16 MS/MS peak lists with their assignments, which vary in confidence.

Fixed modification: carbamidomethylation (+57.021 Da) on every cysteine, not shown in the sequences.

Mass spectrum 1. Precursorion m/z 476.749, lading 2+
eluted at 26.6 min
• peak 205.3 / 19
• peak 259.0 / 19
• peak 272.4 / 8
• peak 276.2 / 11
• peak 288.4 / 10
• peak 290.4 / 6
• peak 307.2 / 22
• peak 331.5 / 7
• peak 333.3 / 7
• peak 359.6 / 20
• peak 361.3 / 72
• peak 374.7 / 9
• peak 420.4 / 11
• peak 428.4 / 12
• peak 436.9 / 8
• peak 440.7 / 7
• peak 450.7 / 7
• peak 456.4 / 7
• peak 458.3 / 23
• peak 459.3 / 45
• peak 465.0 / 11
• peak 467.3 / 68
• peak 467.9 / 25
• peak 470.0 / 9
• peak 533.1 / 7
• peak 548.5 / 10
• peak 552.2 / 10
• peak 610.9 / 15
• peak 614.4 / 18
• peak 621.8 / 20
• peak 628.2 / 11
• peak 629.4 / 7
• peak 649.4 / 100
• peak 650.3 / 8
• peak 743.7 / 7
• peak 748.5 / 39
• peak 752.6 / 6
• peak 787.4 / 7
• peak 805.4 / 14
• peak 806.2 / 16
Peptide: FGVTQICK
Posterior probability: 0.99
Other candidates: nothing close
Intensity explained: 45%
Neutral mass: 951.483 Da
Peak assignments:
- y2, 307.2
- y3, 420.4
- y4, 548.5
- y5, 649.4
- y6, 748.5
- y6++, 374.7
- y7, 805.4
- b2, 205.3
- b5, 533.1
- y2-NH3, 290.4
- y7-H2O, 787.4
- a3, 276.2
- prec-H2O++, 467.3
- y5 13C, 650.3

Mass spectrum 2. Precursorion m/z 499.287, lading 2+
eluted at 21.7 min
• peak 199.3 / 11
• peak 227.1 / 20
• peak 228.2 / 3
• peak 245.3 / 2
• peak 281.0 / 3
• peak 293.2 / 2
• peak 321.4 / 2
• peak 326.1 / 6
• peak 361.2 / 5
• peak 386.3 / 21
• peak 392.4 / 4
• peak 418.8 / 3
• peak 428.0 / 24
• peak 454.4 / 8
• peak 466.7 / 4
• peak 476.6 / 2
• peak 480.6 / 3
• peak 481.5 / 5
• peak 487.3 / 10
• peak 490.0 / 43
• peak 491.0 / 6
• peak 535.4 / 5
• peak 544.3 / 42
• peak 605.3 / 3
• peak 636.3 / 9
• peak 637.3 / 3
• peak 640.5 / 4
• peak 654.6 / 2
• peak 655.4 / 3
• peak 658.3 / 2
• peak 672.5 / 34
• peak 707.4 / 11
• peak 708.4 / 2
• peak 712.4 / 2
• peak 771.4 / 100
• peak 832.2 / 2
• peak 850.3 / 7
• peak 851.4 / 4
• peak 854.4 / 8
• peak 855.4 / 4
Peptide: LIVQGPNEK
Posterior probability: 0.99
Other candidates: nothing close
Intensity explained: 68%
Species: Verticillium longisporum
Neutral mass: 996.559 Da
Peak assignments:
- y4, 487.3
- y5, 544.3
- y6, 672.5
- y7, 771.4
- y7++, 386.3
- b2, 227.1
- b3, 326.1
- b4, 454.4
- y6-NH3, 655.4
- a2, 199.3
- prec-H2O++, 490.0

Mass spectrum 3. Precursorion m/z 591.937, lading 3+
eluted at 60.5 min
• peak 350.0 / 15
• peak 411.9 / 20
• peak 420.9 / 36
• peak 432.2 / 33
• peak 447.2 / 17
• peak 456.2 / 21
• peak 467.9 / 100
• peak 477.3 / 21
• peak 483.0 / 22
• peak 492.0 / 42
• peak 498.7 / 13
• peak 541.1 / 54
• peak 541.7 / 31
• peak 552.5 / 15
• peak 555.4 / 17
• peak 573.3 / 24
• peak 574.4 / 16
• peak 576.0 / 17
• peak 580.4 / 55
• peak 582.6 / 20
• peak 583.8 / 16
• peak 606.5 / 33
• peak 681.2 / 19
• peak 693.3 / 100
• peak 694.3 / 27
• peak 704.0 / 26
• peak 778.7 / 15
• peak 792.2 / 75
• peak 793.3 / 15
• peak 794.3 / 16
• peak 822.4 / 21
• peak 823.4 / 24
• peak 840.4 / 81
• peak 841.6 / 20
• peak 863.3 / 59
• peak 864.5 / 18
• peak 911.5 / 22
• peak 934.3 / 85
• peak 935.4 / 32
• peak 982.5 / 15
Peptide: YWDDLVAAFSENSEK
Posterior probability: 0.99
Other candidates: nothing close
Intensity explained: 77%
Species: Verticillium longisporum
Neutral mass: 1772.789 Da
Peak assignments:
- y4, 477.3
- y5, 606.5
- y7, 840.4
- y7++, 420.9
- y8, 911.5
- y8++, 456.2
- y9, 982.5
- y9++, 492.0
- b2, 350.0
- b4, 580.4
- b6, 792.2
- b7, 863.3
- b7++, 432.2
- b8, 934.3
- b8++, 467.9
- y7-H2O++, 411.9
- y13-H2O++, 704.0
- b10-H2O++, 576.0
- b3-H2O or y8-H2O++, 447.2
- b9++ or y10++, 541.1
- y6 or b5, 693.3
- b6 13C, 793.3
- y7 13C, 841.6
- b7 13C, 864.5
- b8 13C, 935.4

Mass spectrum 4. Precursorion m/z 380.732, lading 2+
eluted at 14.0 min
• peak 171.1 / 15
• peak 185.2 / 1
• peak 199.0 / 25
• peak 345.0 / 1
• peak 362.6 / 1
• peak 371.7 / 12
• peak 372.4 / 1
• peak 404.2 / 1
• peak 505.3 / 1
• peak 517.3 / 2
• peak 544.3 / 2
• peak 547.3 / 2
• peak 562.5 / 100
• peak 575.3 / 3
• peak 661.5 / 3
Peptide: VVGTVASK
Posterior probability: 0.99
Other candidates: nothing close
Intensity explained: 91%
Neutral mass: 759.449 Da
Peak assignments:
- y6, 562.5
- y7, 661.5
- b2, 199.0
- a2, 171.1
- prec-H2O++, 371.7

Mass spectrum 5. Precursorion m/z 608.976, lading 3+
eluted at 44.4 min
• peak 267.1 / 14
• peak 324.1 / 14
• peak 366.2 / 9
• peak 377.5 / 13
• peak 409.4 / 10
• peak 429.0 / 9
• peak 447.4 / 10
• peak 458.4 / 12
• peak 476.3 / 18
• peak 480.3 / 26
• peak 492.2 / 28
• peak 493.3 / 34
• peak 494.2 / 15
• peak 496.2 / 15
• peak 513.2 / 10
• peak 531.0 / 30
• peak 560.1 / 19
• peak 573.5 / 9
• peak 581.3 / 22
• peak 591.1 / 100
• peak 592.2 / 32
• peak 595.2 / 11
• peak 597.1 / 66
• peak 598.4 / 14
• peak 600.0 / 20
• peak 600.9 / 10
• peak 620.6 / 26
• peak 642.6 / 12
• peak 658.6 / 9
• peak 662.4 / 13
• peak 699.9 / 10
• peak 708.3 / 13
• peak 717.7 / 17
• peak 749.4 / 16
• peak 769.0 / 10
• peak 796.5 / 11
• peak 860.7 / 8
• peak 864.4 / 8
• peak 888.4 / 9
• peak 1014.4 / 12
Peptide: VPLLTGTNFDEGTAYAR
Posterior probability: 0.90
Other candidates: nothing close
Intensity explained: 13%
Neutral mass: 1823.906 Da
Peak assignments:
- y3, 409.4
- y4, 480.3
- b8, 796.5
- b14-H2O++, 699.9
- y5 or b6, 581.3
- y7-H2O or y14-H2O++, 749.4

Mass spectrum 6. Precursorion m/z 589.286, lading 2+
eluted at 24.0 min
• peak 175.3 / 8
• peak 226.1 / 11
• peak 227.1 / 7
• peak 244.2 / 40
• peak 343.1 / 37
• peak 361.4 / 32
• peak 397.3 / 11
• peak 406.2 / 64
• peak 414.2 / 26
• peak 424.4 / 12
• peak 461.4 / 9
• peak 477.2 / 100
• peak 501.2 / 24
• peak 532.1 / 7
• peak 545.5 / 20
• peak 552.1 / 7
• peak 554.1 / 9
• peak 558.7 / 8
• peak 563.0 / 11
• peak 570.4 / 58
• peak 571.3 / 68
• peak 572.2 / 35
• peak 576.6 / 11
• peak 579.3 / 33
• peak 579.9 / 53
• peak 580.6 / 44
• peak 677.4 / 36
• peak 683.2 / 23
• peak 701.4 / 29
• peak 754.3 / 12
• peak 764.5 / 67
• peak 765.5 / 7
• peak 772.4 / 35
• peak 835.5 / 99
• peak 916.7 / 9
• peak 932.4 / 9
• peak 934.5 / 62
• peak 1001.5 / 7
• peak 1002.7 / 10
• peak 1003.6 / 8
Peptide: DQVASSLACAR
Posterior probability: 0.99
Other candidates: nothing close
Intensity explained: 68%
Neutral mass: 1176.557 Da
Peak assignments:
- y1, 175.3
- y3, 406.2
- y4, 477.2
- y6, 677.4
- y7, 764.5
- y8, 835.5
- y9, 934.5
- y10++, 532.1
- b2, 244.2
- b3, 343.1
- b4, 414.2
- b5, 501.2
- b7, 701.4
- b8, 772.4
- b9, 932.4
- b2-H2O, 226.1
- b4-NH3, 397.3
- b6-NH3, 571.3
- prec-H2O++, 580.6
- y7 13C, 765.5

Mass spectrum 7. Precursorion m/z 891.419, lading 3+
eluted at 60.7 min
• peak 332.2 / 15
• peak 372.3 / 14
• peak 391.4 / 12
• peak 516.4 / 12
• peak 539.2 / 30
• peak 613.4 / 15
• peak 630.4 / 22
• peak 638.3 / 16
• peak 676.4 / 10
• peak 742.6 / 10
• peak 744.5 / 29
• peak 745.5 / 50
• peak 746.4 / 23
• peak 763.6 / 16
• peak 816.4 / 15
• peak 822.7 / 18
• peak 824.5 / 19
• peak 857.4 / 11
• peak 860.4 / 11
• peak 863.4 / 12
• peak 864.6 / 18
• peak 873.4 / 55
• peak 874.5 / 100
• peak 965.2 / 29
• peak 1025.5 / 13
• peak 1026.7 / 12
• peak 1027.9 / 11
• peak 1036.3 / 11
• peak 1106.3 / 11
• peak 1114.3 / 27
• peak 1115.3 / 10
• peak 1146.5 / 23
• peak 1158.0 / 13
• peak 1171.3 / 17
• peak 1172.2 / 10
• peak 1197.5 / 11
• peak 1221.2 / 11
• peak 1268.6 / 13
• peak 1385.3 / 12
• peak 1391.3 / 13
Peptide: FSM[+15.9949]PLDDSSGFNADM[+15.9949]PAIWLLNAK
Posterior probability: 0.90
Other candidates: nothing close
Intensity explained: 20%
Species: Verticillium longisporum
Neutral mass: 2671.235 Da
Peak assignments:
- y3, 332.2
- y6, 744.5
- y7, 857.4
- y21++, 1146.5
- b15++, 824.5
- b18++, 965.2
- b21++, 1171.3
- y9 or a10, 1025.5

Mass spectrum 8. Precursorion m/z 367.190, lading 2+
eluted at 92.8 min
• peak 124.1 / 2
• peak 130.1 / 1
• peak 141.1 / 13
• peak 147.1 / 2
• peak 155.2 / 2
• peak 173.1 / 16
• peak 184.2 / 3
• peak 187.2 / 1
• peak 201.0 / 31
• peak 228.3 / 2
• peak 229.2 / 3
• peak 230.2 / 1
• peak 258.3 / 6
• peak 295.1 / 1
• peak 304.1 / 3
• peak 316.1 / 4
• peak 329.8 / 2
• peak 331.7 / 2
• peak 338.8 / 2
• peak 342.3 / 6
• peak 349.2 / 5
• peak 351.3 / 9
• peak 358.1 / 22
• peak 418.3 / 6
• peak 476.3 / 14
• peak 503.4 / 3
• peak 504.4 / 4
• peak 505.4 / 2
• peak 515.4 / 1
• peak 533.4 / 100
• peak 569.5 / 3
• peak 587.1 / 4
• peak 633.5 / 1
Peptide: EAESGLK
Posterior probability: 0.30
Other candidates: SLDAAEK 0.20; another sequence or form 0.50
Neutral mass: 732.365 Da
Peak assignments for the leading candidate:
- y5, 533.4
- b2, 201.0
- a2, 173.1
- prec-H2O++, 358.1

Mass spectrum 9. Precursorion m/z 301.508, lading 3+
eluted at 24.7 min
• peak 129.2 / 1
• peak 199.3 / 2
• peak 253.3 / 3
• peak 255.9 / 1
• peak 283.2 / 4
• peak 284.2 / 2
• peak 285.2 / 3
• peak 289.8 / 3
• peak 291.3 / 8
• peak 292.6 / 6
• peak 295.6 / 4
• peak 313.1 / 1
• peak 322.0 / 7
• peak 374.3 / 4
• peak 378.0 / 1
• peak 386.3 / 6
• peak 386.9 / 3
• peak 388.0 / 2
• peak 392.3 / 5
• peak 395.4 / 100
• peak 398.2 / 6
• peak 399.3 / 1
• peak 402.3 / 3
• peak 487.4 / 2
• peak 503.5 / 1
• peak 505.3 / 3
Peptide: LFHITSGK
Posterior probability: 0.99
Other candidates: nothing close
Intensity explained: 74%
Species: Verticillium longisporum
Neutral mass: 901.502 Da
Peak assignments:
- y3, 291.3
- y4, 392.3
- y5, 505.3
- y5++, 253.3
- y6++, 322.0
- y7++, 395.4
- b3, 398.2
- b3 13C, 399.3

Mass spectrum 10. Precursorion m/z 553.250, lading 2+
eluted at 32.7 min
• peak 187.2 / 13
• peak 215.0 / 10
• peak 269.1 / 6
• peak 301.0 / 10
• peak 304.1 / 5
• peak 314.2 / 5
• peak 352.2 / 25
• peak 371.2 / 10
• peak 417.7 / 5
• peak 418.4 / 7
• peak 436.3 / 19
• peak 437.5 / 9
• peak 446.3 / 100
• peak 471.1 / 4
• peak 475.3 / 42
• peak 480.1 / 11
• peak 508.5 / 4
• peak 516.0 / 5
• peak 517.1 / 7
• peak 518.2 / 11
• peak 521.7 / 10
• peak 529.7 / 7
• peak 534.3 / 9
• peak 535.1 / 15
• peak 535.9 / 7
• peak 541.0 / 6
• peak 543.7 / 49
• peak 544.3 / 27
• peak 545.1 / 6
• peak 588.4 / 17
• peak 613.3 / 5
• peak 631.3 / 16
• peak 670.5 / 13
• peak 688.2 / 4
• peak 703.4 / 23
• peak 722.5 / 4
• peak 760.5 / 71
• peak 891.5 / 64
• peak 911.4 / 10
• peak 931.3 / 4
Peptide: DVMGDLGNER
Posterior probability: 0.99
Other candidates: nothing close
Intensity explained: 66%
Neutral mass: 1104.485 Da
Peak assignments:
- y2, 304.1
- y3, 418.4
- y4, 475.3
- y5, 588.4
- y6, 703.4
- y6++, 352.2
- y7, 760.5
- y8, 891.5
- y8++, 446.3
- b5, 518.2
- b6, 631.3
- b9, 931.3
- b6-H2O, 613.3
- b7-H2O, 670.5
- a2, 187.2
- prec-H2O++, 544.3

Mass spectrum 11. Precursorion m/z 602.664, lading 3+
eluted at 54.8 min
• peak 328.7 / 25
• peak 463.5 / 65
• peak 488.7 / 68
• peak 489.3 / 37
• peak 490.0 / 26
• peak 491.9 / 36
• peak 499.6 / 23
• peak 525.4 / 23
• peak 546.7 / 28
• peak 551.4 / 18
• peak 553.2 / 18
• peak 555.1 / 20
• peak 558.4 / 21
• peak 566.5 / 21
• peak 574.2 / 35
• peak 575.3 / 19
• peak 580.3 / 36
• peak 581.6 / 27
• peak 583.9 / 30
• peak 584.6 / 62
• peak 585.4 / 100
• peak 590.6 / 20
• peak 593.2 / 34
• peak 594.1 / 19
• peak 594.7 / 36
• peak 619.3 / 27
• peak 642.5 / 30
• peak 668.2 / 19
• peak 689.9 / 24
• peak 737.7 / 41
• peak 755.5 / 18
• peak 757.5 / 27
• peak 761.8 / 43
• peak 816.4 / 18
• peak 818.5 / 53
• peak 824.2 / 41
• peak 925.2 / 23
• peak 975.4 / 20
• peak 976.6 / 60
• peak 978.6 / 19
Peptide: GILEGVAALGPAYAVYNK
Posterior probability: 0.99
Other candidates: nothing close
Intensity explained: 28%
Neutral mass: 1804.970 Da
Peak assignments:
- y6, 757.5
- y8++, 463.5
- y9++, 491.9
- y11++, 583.9
- y12++, 619.3
- y15++, 761.8
- y16++, 818.5
- b11, 978.6
- b12++, 525.4
- b14++, 642.5
- b6-H2O, 551.4

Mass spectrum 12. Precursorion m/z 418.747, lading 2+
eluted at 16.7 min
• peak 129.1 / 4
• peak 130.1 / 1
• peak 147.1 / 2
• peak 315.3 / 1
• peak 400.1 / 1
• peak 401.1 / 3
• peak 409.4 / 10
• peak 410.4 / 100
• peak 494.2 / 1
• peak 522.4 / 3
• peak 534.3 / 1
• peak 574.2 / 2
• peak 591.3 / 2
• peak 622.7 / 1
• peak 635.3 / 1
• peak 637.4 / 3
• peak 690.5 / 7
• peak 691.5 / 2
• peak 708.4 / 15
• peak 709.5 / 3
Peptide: KADYLVK
Posterior probability: 0.99
Other candidates: nothing close
Intensity explained: 24%
Neutral mass: 835.479 Da
Peak assignments:
- y4, 522.4
- y5, 637.4
- y6, 708.4
- b5, 591.3
- y1-H2O, 129.1
- prec-H2O++, 409.4
- y6 13C, 709.5

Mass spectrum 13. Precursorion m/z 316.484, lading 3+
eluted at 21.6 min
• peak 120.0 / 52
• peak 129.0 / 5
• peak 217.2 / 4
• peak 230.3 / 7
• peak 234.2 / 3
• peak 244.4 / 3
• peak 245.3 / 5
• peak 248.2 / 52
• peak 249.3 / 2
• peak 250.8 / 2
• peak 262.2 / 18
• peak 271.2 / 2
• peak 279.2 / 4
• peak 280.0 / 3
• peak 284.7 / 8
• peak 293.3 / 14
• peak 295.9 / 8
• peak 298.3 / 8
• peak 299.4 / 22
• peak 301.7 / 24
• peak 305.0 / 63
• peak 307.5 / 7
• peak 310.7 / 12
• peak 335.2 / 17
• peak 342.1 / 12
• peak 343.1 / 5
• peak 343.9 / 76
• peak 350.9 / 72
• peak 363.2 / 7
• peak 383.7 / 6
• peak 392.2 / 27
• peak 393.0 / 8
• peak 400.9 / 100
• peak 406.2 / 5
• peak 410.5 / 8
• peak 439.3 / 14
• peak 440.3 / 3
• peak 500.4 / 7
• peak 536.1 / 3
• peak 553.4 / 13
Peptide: FNWHDTK
Posterior probability: 0.99
Other candidates: nothing close
Intensity explained: 59%
Neutral mass: 946.430 Da
Peak assignments:
- y2, 248.2
- y3, 363.2
- y4, 500.4
- y4++, 250.8
- y5++, 343.9
- y6++, 400.9
- b2, 262.2
- b4++, 293.3
- b5++, 350.9
- y2-H2O, 230.3
- a2, 234.2
- prec-H2O+++, 310.7
- immonium F, 120.0

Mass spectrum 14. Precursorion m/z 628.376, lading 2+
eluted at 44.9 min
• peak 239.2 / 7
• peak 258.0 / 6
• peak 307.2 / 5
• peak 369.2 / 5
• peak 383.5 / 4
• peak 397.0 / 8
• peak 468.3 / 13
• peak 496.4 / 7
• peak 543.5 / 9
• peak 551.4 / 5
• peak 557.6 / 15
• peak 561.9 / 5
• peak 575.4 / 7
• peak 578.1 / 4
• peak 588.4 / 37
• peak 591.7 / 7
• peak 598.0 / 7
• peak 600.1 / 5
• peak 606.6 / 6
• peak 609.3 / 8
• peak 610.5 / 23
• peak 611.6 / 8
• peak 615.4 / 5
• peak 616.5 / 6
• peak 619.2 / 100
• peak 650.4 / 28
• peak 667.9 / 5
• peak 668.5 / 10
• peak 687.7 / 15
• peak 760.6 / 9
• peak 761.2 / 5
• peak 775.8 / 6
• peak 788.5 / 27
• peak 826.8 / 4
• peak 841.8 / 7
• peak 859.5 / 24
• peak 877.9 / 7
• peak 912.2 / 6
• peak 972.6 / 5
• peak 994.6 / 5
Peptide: VALLATVPLACK
Posterior probability: 0.99
Other candidates: nothing close
Intensity explained: 55%
Neutral mass: 1254.737 Da
Peak assignments:
- y2, 307.2
- y5, 588.4
- y7, 788.5
- y8, 859.5
- y9, 972.6
- y10++, 543.5
- b5, 468.3
- b7, 668.5
- b6-H2O, 551.4
- b7-H2O, 650.4
- prec-H2O++, 619.2

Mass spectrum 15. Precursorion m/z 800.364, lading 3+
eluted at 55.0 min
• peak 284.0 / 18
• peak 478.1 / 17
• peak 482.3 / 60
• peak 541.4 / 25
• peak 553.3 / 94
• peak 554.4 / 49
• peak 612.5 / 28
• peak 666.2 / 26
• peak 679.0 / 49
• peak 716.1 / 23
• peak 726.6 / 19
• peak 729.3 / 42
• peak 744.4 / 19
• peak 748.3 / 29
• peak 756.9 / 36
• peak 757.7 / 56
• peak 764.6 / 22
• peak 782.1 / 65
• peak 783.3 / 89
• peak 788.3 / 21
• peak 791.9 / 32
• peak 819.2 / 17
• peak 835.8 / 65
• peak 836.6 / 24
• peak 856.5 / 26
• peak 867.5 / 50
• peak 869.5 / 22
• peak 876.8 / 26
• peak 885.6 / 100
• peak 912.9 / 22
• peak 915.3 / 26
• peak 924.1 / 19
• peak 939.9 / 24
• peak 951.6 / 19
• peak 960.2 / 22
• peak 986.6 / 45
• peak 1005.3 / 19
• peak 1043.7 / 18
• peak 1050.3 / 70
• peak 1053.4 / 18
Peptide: NWETVVSAVGCSSAADVLACM[+15.9949]R
Posterior probability: 0.99
Other candidates: nothing close
Intensity explained: 48%
Neutral mass: 2398.070 Da
Peak assignments:
- y3, 482.3
- y4, 553.3
- y8, 951.6
- y12++, 679.0
- y14++, 756.9
- y16++, 835.8
- y17++, 885.6
- y20++, 1050.3
- b9, 986.6
- b10, 1043.7
- b17++, 867.5
- b18++, 924.1
- b8-H2O, 869.5
- b14-H2O++, 716.1
- b18-H2O++, 915.3

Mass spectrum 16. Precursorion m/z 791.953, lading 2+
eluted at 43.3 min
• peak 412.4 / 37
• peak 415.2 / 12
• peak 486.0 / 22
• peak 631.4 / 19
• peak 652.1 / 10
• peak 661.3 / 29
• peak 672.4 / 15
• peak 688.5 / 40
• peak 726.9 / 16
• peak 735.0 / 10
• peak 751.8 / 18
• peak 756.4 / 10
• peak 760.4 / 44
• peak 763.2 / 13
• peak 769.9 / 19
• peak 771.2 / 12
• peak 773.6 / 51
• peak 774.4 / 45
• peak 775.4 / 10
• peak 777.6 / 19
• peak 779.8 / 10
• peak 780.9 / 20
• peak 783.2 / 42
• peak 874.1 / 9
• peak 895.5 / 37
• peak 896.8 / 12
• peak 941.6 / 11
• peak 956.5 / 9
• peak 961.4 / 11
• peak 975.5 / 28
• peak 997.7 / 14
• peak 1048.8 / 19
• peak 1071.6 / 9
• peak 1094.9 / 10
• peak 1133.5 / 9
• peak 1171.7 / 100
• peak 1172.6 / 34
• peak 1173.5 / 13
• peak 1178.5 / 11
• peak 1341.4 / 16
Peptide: KLGLPVTADQNWIK
Posterior probability: 0.90
Other candidates: nothing close
Intensity explained: 36%
Neutral mass: 1581.891 Da
Peak assignments:
- y5, 688.5
- y8, 975.5
- y10, 1171.7
- b4, 412.4
- b9, 895.5
- prec-H2O++, 783.2
- y10 13C, 1172.6

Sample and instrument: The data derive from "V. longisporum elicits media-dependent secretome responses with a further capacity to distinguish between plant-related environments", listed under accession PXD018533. This one is from Verticillium longisporum. Sample details: strain: Vl43; material: culture supernatant (exoproteome); medium: simulated xylem medium; time: 4 days in test medium after 4 days pre-culture. Digest: trypsin. Instrument: LTQ Orbitrap Velos (fragmentation by CID). Fragment m/z values are accurate only to about 0.5.